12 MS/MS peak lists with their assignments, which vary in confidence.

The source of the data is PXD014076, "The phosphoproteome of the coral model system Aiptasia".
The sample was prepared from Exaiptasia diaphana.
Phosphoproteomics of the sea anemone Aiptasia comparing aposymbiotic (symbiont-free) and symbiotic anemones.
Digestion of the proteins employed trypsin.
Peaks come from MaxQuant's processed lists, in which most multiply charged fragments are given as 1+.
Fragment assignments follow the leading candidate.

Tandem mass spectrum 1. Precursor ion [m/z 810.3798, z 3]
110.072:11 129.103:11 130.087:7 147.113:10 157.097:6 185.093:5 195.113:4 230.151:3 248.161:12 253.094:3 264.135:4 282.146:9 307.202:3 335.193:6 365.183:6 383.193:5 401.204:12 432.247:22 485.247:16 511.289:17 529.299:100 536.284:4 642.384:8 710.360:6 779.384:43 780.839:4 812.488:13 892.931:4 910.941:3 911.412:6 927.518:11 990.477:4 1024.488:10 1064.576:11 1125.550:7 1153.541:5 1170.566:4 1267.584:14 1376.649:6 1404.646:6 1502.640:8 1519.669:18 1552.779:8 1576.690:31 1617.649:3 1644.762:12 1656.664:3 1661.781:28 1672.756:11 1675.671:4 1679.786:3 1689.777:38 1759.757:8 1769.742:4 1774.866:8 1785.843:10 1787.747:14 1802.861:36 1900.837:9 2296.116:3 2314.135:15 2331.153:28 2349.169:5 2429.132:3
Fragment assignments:
* 147.113 = y1 +K
* 248.161 = y2 +T
* 335.193 = y3 +S
* 432.247 = y4 +P
* 529.299 = y5 +P
* 642.384 = y6 +L
* 812.488 = y8 +GL
* 927.518 = y9 +D
* 1064.576 = y10 +H
* 1552.779 = y15
* 185.093 = b2 +SP
* 485.247 = b5 +SGR
* 710.360 = b7 +PQ
* 1617.649 = b15
* 1787.747 = b17 +GL
* 1900.837 = b18 +L
* 129.103 = y1-H2O
* 130.087 = y1-NH3
* 230.151 = y2-H2O
* 511.289 = y5-H2O
* 779.384 = b8-H3PO4
* 990.477 = b11-H3PO4
* 1153.541 = b12-H3PO4
* 1267.584 = b13-H3PO4
* 1404.646 = b14-H3PO4
* 1519.669 = b15-H3PO4
* 1576.690 = b16-H3PO4
* 1656.664 = b16-H2O
* 1689.777 = b17-H3PO4
* 1769.742 = b17-H2O
* 1802.861 = b18-H3PO4
* 157.097 = a2
* 1759.757 = a17
* 2429.132 = prec
* 195.113 = int PP
* 253.094 = int HD
* 264.135 = int PPS-H2O
* 282.146 = int PPS
* 383.193 = int PPST
* 110.072 = immonium H
First choice: SPSGRPQS[Phospho]PGGYNHDGLLPPSTK
Confidence: 0.99
Mass error: +0.1 ppm | Source protein: Membrane-associated guanylate kinase, WW and PDZ domain-containing protein 2-like (A0A913XPW5) | Stretches of unproven order: S1-P2, S3-R5, P6-Q7, P9-N13, G16-L17

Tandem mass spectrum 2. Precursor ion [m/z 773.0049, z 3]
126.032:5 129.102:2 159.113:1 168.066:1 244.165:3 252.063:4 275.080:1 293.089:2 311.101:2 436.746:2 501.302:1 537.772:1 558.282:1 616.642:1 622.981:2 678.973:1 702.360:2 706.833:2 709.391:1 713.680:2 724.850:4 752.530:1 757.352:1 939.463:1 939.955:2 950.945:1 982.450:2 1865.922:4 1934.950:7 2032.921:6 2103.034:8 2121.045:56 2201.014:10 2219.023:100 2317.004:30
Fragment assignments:
* 244.165 = y2 +PK
* 501.302 = y4 +EK
* 436.746 = y8++
* 537.772 = y10++ +SD
* 982.450 = y18++
* 129.102 = y1-H2O
* 706.833 = y14-H3PO4++
* 1865.922 = y18-H3PO4
* 2032.921 = y19-H3PO4
* 709.391 = b7-H3PO4
* 159.113 = a2
* 2317.004 = prec
First choice: SVS[Phospho]PVKEPS[Phospho]GDSDAGKDEKPK
Confidence: 0.60
Also possible: S[Phospho]VSPVKEPS[Phospho]GDSDAGKDEKPK (prob. 0.20); SVS[Phospho]PVKEPSGDS[Phospho]DAGKDEKPK (prob. 0.05)
Same sequence; the site is what is uncertain.

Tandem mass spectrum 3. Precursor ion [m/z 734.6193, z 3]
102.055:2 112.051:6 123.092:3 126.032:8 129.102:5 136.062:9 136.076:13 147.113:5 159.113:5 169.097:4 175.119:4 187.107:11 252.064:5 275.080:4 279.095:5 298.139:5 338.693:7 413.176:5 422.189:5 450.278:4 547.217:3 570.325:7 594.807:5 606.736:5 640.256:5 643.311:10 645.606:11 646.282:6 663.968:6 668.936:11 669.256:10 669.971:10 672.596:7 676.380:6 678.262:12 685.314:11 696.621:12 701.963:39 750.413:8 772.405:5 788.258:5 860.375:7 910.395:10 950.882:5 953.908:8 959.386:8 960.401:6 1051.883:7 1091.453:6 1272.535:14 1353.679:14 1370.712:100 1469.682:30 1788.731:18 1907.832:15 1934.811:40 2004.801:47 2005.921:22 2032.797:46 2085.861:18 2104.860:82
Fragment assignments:
* 175.119 = y1 +R
* 450.278 = y3 +KF
* 676.380 = y5 +PE
* 338.693 = y5++
* 422.189 = y6++ +S[Phospho]
* 1051.883 = y17++
* 187.107 = b2 +VS
* 1788.731 = y15-H3PO4
* 959.386 = y16-H3PO4++
* 2004.801 = y17-H3PO4
* 169.097 = b2-H2O
* 298.139 = b3-H2O
* 159.113 = a2
* 701.963 = prec-H3PO4+++
* 102.055 = immonium E
* 136.076 = immonium Y
First choice: VSEAS[Phospho]YHTSDSDS[Phospho]PEKFR
Confidence: 0.20
Also possible: VSEASYHTS[Phospho]DSDS[Phospho]PEKFR (prob. 0.20); VSEASYHTSDS[Phospho]DS[Phospho]PEKFR (prob. 0.15); VSEASY[Phospho]HTSDSDS[Phospho]PEKFR (prob. 0.10)
Same sequence; the site is what is uncertain.

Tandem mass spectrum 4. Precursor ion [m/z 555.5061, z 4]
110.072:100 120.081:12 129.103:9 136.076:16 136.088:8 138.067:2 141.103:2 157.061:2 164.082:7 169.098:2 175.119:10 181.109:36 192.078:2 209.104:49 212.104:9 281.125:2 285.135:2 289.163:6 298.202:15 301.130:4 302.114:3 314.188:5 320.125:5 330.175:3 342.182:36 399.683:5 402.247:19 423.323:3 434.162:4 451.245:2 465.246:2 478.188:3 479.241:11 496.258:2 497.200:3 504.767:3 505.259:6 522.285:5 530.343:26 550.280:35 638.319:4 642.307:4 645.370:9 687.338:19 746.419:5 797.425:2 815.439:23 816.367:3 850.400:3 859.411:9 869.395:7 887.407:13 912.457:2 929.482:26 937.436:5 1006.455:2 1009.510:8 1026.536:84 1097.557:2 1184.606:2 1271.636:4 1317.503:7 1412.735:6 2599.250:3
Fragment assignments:
* 175.119 = y1 +R
* 289.163 = y2 +N
* 402.247 = y3 +L
* 530.343 = y4 +K
* 645.370 = y5 +D
* 746.419 = y6 +T
* 209.104 = b2 +HA
* 550.280 = b5 +PPF
* 687.338 = b6 +H
* 850.400 = b7 +Y
* 937.436 = b8 +S
* 815.439 = y7-H3PO4
* 929.482 = y8-H3PO4
* 465.246 = y8-H3PO4++
* 1026.536 = y9-H3PO4
* 1184.606 = y11-H3PO4
* 1271.636 = y12-H3PO4
* 1006.455 = b9-H2O
* 181.109 = a2
* 522.285 = a5
* 141.103 = int AP-CO
* 169.098 = int AP
* 212.104 = int PN
* 285.135 = int FH
* 301.130 = int HY
* 342.182 = int PPF
* 479.241 = int PPFH
* 642.307 = int PPFHY
* 110.072 = immonium H
* 120.081 = immonium F
* 136.076 = immonium Y
First choice: HAPPFHYSSAPNS[Phospho]TDKLNR
Confidence: 0.98
Mass error: -0.2 ppm | Stretches of unproven order: H1-A2, P3-F5, S9-S13

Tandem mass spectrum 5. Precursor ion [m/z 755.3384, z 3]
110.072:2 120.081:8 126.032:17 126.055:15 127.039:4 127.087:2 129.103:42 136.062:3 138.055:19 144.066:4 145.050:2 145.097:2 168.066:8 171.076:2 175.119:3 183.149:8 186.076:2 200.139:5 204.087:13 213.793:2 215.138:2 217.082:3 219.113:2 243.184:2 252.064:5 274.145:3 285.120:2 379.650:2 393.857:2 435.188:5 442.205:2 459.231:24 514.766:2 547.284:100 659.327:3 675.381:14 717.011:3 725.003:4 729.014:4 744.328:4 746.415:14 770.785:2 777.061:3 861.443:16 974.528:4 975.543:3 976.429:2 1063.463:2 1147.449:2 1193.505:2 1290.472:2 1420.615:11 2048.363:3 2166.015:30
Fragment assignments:
* 175.119 = y1 +R
* 547.284 = y5
* 274.145 = y5++
* 675.381 = y6 +K
* 746.415 = y7 +A
* 861.443 = y8 +D
* 974.528 = y9 +L
* 219.113 = b2 +FA
* 1290.472 = b11
* 659.327 = b6-H3PO4
* 976.429 = b9-H3PO4
* 1063.463 = b10-H3PO4
* 1420.615 = b13-H3PO4
* 200.139 = int AK
* 217.082 = int ES
* 120.081 = immonium F
First choice: FASRQS[Phospho]GMESELDAKPTSSR
Confidence: 0.50
Also possible: FAS[Phospho]RQSGMESELDAKPTSSR (prob. 0.40); FASRQSGMES[Phospho]ELDAKPTSSR (prob. 0.05)
Same sequence; the site is what is uncertain.
Source protein: Phosphatidic acid phosphatase type 2/haloperoxidase domain-containing protein (A0A913WYZ8)

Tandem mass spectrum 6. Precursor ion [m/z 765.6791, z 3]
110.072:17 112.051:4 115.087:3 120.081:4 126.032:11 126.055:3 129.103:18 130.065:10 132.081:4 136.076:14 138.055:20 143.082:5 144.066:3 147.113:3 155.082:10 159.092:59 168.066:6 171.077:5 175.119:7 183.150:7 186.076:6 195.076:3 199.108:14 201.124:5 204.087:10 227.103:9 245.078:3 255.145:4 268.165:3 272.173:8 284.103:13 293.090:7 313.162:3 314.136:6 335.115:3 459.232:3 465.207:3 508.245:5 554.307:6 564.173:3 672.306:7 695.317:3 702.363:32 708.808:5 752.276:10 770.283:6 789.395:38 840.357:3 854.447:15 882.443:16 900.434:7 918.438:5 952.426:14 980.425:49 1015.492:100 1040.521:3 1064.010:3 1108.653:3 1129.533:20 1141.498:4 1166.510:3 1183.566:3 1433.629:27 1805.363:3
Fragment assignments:
* 175.119 = y1 +R
* 272.173 = y2 +P
* 702.363 = y6
* 789.395 = y7 +S
* 918.438 = y8 +E
* 1015.492 = y9 +P
* 508.245 = y9++
* 1129.533 = y10 +N
* 770.283 = b8
* 980.425 = b10 +PL
* 1166.510 = b11 +W
* 255.145 = y2-NH3
* 900.434 = y8-H2O
* 313.162 = b3-H2O
* 672.306 = b8-H3PO4
* 752.276 = b8-H2O
* 882.443 = b10-H3PO4
* 952.426 = a10
* 155.082 = int GP
* 199.108 = int PT
* 227.103 = int PE
* 268.165 = int GPL
* 314.136 = int PES
* 159.092 = immonium W
First choice: RSSGGS[Phospho]TGPLWNPESPTMTPR
Confidence: 0.40
Also possible: RS[Phospho]SGGSTGPLWNPESPTMTPR (prob. 0.20); RSS[Phospho]GGSTGPLWNPESPTMTPR (prob. 0.20); RSSGGST[Phospho]GPLWNPESPTMTPR (prob. 0.05)
Same sequence; the site is what is uncertain.

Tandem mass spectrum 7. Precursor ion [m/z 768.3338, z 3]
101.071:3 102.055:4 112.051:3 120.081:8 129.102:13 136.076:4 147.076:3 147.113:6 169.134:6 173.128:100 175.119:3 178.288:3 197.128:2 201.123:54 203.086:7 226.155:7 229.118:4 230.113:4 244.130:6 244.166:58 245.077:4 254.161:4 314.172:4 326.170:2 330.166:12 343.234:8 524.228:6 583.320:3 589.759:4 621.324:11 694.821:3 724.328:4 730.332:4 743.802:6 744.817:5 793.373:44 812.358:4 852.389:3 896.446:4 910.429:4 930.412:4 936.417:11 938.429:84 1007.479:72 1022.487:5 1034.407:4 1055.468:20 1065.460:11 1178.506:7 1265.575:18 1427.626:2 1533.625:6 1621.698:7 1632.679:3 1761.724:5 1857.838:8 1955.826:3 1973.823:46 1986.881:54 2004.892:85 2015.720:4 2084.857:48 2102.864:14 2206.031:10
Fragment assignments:
* 147.113 = y1 +K
* 244.166 = y2 +P
* 343.234 = y3 +V
* 621.324 = y5 +YD
* 793.373 = y7 +GD
* 1055.468 = y9 +DF
* 1973.823 = y17
* 2102.864 = y18 +E
* 201.123 = b2 +TV
* 330.166 = b3 +E
* 583.320 = b5 +PR
* 896.446 = b8 +PES
* 129.102 = y1-H2O
* 226.155 = y2-H2O
* 1955.826 = y17-H2O
* 938.429 = y17-H3PO4++
* 2004.892 = y18-H3PO4
* 2084.857 = y18-H2O
* 1022.487 = b10-H3PO4
* 1265.575 = b12-H3PO4
* 173.128 = a2
* 169.134 = int VP-CO
* 197.128 = int VP
* 229.118 = int VE
* 254.161 = int PR
* 326.170 = int VEP
* 101.071 = immonium Q
* 102.055 = immonium E
* 120.081 = immonium F
* 136.076 = immonium Y
First choice: TVEPRPESGS[Phospho]QDFGDYDVPK
Confidence: 0.90
Also possible: TVEPRPES[Phospho]GSQDFGDYDVPK (prob. 0.10)
Same sequence; the site is what is uncertain.
Mass error: +0.2 ppm | Stretches of unproven order: T1-V2, P4-R5, P6-S8, G9-Q11, D12-F13, G14-D15, Y16-D17

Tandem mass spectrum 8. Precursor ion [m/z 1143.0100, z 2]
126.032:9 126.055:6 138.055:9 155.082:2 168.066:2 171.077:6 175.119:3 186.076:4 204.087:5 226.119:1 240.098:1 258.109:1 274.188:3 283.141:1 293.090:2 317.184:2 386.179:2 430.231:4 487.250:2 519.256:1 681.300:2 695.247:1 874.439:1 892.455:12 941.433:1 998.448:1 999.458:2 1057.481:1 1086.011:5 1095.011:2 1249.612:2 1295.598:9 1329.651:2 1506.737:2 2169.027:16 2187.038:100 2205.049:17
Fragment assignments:
* 175.119 = y1 +R
* 274.188 = y2 +V
* 892.455 = y7
* 1249.612 = y10 +IED
* 1506.737 = y12 +KE
* 487.250 = y4-NH3
* 874.439 = y7-H2O
* 681.300 = b5-H3PO4
* 1295.598 = b10-H3PO4
First choice: RYS[Phospho]YEKEIEDQPYTEVR
Confidence: 0.90
Mass error: +0.2 ppm | Stretches of unproven order: R1-E5, K6-E7, I8-D10, Q11-E15

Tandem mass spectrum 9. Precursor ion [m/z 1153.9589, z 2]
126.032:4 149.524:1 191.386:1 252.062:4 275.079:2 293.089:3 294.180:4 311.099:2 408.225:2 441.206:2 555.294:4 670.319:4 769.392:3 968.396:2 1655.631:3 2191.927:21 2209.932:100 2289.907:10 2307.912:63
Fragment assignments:
* 294.180 = y2 +FK
* 408.225 = y3 +N
* 555.294 = y4 +F
* 670.319 = y5 +D
* 769.392 = y6 +V
* 441.206 = b5-H3PO4
First choice: KDS[Phospho]GASGSGGYDSSSDVDFNFK
Confidence: 0.20
Also possible: KDSGASGSGGYDS[Phospho]SSDVDFNFK (prob. 0.15); KDSGASGSGGYDSSS[Phospho]DVDFNFK (prob. 0.15); KDSGAS[Phospho]GSGGYDSSSDVDFNFK (prob. 0.10)
Same sequence; the site is what is uncertain.

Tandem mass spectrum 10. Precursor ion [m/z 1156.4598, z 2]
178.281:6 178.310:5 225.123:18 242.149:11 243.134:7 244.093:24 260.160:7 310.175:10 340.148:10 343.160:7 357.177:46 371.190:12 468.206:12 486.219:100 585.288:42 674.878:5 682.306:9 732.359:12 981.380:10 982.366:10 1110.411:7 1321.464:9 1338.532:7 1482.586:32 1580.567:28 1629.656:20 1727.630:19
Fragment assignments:
* 310.175 = y2 +YK
* 682.306 = y5 +NEE
* 1580.567 = y13
* 1727.630 = y14 +F
* 243.134 = b2 +[Acetyl]-SL
* 371.190 = b3 +Q
* 486.219 = b4 +D
* 585.288 = b5 +V
* 732.359 = b6 +F
* 981.380 = y8-H3PO4
* 1110.411 = y9-H3PO4
* 1338.532 = y11-H3PO4
* 1482.586 = y13-H3PO4
* 1629.656 = y14-H3PO4
* 225.123 = b2-H2O
* 468.206 = b4-H2O
* 242.149 = int LQ
* 244.093 = int QD
* 343.160 = int QDV
* 357.177 = int LQD
First choice: [Acetyl]-SLQDVFGSDLEDS[Phospho]DNEEYK
Confidence: 0.98
Mass error: -0.1 ppm | Source protein: RNA polymerase-associated protein LEO1 (A0A913Y195) | Stretches of unproven order: S1-L2, G7-D14, N15-E17, Y18-K19

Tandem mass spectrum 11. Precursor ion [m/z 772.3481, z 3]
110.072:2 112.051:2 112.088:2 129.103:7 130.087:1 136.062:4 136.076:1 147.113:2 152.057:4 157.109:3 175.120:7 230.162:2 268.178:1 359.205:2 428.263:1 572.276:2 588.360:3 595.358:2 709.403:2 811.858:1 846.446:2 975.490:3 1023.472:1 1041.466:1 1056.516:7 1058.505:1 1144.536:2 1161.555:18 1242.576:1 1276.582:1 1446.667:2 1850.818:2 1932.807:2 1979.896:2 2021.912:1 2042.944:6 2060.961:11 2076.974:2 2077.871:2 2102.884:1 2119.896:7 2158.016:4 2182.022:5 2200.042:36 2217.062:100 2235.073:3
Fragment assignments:
* 175.120 = y1 +R
* 230.162 = y3++ +KR
* 588.360 = y4 +E
* 359.205 = y5++ +E
* 846.446 = y6 +E
* 975.490 = y7 +E
* 1161.555 = y9 +GE
* 1276.582 = y10 +D
* 595.358 = b5
* 709.403 = b6 +N
* 157.109 = y1-H2O
* 1144.536 = y9-NH3
* 572.276 = y9-H2O++
* 811.858 = y13-H3PO4++
* 1850.818 = y15-H3PO4
* 2060.961 = y17-H3PO4
* 1056.516 = b9-H3PO4
* 1242.576 = b11-H3PO4
* 2042.944 = b17-H3PO4
* 112.088 = immonium R-NH3
* 136.076 = immonium Y
First choice: RPLVENYS[Phospho]DGEEEEEKRR
Confidence: 0.99
Mass error: -0.1 ppm | Source protein: ubiquitinyl hydrolase 1 (A0A913YKI1) | Stretches of unproven order: R1-E5, Y7-S8, G10-E11, K16-R17

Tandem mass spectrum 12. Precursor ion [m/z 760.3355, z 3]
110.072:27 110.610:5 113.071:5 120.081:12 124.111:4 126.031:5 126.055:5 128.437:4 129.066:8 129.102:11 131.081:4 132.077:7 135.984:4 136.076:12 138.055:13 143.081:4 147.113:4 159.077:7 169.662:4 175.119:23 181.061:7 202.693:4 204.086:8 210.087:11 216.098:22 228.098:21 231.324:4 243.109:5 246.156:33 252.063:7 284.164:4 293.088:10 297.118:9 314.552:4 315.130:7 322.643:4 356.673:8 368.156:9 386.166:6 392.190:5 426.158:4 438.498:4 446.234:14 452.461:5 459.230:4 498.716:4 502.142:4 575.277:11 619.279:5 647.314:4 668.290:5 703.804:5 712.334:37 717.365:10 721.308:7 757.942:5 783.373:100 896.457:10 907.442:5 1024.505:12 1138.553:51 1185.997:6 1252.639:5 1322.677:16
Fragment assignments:
* 175.119 = y1 +R
* 246.156 = y2 +A
* 446.234 = y4 +AE
* 575.277 = y5 +E
* 712.334 = y6 +H
* 356.673 = y6++
* 783.373 = y7 +A
* 392.190 = y7++
* 896.457 = y8 +I
* 1024.505 = y9 +Q
* 1138.553 = y10 +N
* 1322.677 = y12 +AL
* 159.077 = b2 +TG
* 717.365 = y13-NH3++
* 228.098 = b3-H3PO4
* 315.130 = b4-H3PO4
* 386.166 = b5-H3PO4
* 131.081 = a2
* 243.109 = int NQ
* 110.072 = immonium H
First choice: TGS[Phospho]SATEDQALNQIAHEAEAR
Confidence: 0.55
Also possible: TGSS[Phospho]ATEDQALNQIAHEAEAR (prob. 0.30); TGSSAT[Phospho]EDQALNQIAHEAEAR (prob. 0.15)
Same sequence; the site is what is uncertain.
Source protein: Leucine-rich repeat flightless-interacting protein 2 (A0A913YBF8)